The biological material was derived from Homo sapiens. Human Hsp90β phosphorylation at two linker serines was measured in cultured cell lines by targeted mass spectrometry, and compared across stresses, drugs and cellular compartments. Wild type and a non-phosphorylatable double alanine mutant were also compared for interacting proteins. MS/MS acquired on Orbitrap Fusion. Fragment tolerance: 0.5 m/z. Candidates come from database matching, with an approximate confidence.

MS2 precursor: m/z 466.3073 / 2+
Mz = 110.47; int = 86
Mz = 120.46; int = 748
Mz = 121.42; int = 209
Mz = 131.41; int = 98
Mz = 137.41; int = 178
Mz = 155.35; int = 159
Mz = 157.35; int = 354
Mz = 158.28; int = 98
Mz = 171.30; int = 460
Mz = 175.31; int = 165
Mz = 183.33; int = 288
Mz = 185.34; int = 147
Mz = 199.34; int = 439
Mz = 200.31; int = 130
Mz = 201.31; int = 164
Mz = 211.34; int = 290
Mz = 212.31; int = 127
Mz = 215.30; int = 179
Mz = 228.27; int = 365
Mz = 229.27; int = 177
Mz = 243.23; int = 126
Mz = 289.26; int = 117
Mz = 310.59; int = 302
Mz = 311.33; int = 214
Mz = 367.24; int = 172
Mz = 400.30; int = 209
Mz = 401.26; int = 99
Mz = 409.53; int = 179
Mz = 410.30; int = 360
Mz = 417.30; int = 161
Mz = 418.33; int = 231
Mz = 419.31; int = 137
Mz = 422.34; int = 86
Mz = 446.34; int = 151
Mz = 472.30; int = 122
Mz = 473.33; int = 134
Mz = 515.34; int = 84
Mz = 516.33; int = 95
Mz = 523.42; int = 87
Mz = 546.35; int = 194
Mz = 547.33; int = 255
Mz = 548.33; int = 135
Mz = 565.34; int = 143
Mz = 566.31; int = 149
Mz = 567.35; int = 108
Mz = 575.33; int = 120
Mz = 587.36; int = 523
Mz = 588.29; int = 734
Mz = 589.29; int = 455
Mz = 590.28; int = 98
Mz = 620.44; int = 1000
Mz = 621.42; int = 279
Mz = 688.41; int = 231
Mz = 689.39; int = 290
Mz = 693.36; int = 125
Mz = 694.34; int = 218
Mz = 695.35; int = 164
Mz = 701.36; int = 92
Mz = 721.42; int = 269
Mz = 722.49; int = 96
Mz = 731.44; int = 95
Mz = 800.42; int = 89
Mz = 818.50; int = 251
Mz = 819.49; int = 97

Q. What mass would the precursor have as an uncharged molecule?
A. 930.600 Da [(m/z − 1.00728) × 2].

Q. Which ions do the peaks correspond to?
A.
y3 311.33
y4 410.30
y5 523.42
y6 620.44
y6²⁺ 310.59
y7 721.42
y8 818.50
y7 iso1 722.49
y8 iso1 819.49

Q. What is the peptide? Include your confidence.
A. IPTPIVGVK(+8)
Assignment confidence: almost certain, 99%

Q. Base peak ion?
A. The ion observed at m/z 620.44 is y6. It represents the last 6 residues (PIVGVK), charge 1+.

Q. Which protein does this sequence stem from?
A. Poly(A) polymerase alpha (PAPOLA, P51003), residues 642 to 650.

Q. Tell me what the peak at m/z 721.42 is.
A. At m/z 721.42 the ion is y7, which denotes the last 7 residues (TPIVGVK), charge 1+.